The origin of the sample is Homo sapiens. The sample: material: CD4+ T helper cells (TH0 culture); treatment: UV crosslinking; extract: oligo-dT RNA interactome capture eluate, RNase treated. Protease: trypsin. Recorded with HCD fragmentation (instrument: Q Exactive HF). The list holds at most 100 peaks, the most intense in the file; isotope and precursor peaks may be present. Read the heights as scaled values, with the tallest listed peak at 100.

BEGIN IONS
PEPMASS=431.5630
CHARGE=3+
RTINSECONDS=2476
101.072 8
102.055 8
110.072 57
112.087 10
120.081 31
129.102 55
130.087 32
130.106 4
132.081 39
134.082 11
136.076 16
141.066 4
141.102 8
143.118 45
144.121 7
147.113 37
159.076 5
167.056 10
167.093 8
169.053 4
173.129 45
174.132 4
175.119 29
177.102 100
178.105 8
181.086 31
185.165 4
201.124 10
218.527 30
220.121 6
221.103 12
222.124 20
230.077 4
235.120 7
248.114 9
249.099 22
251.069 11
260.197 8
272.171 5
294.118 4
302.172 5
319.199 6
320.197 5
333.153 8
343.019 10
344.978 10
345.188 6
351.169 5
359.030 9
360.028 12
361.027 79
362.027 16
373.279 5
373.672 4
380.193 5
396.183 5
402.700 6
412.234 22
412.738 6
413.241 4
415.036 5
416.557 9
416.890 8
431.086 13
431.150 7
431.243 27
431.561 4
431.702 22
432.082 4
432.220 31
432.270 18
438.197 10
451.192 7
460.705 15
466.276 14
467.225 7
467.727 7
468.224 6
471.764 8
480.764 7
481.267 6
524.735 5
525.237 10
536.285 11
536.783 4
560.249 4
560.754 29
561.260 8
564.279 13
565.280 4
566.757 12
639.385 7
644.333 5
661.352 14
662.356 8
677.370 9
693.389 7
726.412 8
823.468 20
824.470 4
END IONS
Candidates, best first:
- [Carbamidomethyl]-FQHPSHELLK: 0.45
- FQH[Carbamidomethyl]PSHELLK: 0.10
- another sequence or form: 0.45
Peak labels for the first candidate: 147.113 -> y1+; 260.197 -> y2+; 373.279 -> y3+; 639.385 -> y5+; 320.197 -> y5++; 726.412 -> y6+; 823.468 -> y7+; 412.234 -> y7++; 480.764 -> y8++; 333.153 -> b2+; 396.183 -> b6++; 460.705 -> b7++; 129.102 -> y1-H2O+; 130.087 -> y1-NH3+; 471.764 -> y8-H2O++; 536.285 -> y9-NH3++; 177.102 -> a1+; 431.561 -> parent+++; 380.193 -> int. HEL; 451.192 -> int. PSHE; 467.225 -> int. SHEL; 564.279 -> int. PSHEL; 101.072 -> immonium Q; 102.055 -> immonium E; 110.072 -> immonium H; 120.081 -> immonium F; 130.106 -> y1-H2O+ iso1; 178.105 -> a1+ iso1; 412.738 -> y7++ iso1; 413.241 -> y7++ iso2; 481.267 -> y8++ iso1; 536.783 -> y9-NH3++ iso1; 565.280 -> int. PSHEL iso1; 824.470 -> y7+ iso1